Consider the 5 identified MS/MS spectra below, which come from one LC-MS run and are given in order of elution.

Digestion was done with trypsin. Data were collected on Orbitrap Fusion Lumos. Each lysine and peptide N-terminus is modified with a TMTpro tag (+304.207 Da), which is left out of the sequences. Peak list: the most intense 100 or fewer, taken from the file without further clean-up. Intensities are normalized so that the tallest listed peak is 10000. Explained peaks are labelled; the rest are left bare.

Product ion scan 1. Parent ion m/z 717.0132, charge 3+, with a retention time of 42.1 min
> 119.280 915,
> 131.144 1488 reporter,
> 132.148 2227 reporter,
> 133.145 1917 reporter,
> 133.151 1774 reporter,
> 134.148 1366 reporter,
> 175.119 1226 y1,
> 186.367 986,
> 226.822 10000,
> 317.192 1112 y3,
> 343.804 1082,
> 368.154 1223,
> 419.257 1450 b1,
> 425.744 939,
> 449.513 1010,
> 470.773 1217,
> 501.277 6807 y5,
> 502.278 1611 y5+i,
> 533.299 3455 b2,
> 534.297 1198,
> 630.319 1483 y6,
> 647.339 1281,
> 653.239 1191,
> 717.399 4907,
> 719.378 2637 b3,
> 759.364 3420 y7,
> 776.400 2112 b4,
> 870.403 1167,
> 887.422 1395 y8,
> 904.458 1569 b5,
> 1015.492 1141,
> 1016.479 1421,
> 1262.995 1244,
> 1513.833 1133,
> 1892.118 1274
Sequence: NNWGQTEQQQ(+0.98)EPSAAR, secure
Bonds covered: 11 of 15
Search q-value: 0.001

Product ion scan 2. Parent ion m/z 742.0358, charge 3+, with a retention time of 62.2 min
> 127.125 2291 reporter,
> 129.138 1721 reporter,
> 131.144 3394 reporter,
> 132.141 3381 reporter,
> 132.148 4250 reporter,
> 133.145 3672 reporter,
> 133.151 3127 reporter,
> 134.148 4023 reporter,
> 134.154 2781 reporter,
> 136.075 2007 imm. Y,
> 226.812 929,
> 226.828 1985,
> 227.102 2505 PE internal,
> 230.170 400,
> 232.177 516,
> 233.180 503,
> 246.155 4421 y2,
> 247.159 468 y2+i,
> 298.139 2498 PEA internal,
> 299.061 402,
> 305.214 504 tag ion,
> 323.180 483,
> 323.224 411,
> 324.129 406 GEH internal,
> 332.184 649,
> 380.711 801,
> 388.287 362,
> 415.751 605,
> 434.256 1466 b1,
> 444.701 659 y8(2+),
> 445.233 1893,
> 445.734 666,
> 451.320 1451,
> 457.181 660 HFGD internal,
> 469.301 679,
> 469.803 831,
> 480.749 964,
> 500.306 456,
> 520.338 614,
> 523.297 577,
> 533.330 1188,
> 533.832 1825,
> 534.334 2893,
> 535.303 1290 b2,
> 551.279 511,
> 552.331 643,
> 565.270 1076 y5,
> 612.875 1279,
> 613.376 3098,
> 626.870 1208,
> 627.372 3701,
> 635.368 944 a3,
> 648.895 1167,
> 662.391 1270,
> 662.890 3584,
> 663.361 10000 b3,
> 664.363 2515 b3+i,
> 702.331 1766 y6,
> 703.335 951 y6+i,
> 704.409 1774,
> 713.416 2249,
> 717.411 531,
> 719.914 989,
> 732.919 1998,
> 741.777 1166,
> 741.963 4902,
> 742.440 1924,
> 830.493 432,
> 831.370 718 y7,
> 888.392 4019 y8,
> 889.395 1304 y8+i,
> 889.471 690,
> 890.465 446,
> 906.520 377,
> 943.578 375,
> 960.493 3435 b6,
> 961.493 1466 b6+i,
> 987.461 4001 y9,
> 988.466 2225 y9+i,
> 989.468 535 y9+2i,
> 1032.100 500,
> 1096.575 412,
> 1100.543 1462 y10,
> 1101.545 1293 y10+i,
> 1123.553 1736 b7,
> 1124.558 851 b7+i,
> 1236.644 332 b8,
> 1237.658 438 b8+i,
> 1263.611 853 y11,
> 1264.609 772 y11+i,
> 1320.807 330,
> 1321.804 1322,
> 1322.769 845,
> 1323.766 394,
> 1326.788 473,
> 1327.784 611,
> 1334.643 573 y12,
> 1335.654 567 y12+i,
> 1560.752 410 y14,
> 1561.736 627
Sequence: ETQPEAYIVGEHFGDAR via the M+1 peak, secure
Bonds covered: 12 of 16
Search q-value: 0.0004

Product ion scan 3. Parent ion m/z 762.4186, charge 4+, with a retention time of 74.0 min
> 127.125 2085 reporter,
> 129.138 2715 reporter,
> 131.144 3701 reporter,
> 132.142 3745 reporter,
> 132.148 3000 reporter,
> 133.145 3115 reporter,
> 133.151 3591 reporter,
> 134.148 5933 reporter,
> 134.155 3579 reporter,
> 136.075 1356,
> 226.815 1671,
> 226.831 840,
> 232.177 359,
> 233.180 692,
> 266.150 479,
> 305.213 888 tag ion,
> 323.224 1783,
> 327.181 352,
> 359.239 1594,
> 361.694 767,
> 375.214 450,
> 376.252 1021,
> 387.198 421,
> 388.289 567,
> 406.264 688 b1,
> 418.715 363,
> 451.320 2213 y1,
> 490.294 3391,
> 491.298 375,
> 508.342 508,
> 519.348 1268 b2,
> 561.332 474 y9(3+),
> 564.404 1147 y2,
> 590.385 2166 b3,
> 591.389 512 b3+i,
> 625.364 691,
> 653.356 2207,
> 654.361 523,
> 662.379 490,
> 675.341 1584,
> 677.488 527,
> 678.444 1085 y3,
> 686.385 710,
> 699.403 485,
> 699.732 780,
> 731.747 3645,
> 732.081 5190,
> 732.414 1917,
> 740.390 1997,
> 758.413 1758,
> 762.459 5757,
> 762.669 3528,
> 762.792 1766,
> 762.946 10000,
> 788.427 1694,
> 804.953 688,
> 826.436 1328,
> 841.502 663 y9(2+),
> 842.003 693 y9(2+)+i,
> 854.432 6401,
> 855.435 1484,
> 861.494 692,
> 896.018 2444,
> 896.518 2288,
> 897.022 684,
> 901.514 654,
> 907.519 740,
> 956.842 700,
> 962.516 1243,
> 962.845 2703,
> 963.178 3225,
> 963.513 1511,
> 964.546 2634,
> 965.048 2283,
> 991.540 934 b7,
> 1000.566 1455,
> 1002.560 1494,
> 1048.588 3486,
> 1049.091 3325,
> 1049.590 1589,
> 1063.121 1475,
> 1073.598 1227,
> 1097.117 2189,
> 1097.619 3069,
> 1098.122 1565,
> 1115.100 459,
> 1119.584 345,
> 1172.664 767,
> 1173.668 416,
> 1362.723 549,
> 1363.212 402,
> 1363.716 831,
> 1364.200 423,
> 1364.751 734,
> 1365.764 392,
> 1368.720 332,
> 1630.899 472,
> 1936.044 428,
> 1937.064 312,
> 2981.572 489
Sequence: TLAQTGN(+0.98)GWMTFKDHANLK, probable
Bonds covered: 8 of 18
Source protein: Ribonucleoside-diphosphate reductase (nrdA, Q6MLM3)

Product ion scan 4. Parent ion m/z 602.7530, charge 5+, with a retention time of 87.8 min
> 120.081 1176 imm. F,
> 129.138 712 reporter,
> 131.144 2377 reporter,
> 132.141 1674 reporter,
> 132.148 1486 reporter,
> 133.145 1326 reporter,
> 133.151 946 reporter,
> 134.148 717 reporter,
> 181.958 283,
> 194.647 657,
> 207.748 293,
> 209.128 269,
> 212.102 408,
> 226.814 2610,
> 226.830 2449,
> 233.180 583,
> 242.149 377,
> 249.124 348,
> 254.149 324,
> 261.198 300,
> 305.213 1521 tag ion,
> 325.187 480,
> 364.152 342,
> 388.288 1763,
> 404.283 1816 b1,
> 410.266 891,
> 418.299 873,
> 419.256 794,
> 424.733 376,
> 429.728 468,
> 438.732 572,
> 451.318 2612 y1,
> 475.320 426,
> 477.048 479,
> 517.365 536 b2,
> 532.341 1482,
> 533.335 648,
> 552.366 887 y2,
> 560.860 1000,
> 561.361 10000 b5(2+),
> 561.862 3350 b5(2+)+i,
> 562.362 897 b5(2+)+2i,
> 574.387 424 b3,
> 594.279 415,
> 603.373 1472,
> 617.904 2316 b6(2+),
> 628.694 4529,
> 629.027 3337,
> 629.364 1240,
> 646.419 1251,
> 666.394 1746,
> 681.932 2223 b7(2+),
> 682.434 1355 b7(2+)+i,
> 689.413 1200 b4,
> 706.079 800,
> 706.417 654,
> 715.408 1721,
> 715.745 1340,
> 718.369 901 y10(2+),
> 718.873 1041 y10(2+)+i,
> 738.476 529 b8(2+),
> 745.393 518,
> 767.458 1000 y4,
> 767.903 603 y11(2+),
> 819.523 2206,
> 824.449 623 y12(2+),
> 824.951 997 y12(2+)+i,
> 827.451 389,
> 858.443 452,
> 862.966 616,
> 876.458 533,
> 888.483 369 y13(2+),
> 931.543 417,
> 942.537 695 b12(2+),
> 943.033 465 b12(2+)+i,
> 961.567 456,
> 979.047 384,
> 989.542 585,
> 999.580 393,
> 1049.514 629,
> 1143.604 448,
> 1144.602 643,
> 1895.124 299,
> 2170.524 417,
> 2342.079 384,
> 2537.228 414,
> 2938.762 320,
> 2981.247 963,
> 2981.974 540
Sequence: VLGDKIQLVGDDLFVTNTK with a sodium ion in place of a proton (+21.982 Da) (unlocalised), probable

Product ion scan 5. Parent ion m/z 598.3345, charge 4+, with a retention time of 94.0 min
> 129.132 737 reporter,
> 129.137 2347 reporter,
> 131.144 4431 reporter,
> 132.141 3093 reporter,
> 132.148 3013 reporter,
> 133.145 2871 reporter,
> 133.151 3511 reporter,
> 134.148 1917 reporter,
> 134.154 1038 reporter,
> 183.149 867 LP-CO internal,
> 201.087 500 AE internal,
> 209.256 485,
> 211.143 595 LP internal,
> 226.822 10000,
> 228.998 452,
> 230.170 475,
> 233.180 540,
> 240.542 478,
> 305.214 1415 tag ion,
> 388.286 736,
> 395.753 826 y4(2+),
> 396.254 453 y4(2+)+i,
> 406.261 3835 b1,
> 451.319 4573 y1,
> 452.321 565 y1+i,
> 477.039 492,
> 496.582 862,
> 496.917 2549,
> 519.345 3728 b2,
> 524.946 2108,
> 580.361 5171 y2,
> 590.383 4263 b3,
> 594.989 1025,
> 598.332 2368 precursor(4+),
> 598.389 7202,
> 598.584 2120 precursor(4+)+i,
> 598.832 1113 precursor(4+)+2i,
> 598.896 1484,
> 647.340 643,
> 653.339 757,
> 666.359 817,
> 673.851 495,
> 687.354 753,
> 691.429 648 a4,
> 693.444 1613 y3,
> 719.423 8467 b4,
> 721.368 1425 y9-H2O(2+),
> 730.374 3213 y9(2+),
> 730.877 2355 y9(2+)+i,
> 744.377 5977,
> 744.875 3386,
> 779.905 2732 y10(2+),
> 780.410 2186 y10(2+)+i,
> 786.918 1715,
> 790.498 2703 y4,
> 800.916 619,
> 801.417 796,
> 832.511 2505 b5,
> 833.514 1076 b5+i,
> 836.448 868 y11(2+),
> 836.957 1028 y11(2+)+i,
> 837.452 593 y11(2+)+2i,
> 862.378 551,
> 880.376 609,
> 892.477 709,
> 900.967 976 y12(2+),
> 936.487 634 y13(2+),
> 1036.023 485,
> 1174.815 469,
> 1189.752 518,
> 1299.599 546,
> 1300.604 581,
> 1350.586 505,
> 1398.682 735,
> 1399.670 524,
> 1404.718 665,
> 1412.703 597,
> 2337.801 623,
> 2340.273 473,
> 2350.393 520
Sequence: TIAELVEQFNLPIEK, carrying a calcium ion in place of two protons (+37.947 Da) at an undetermined site, probable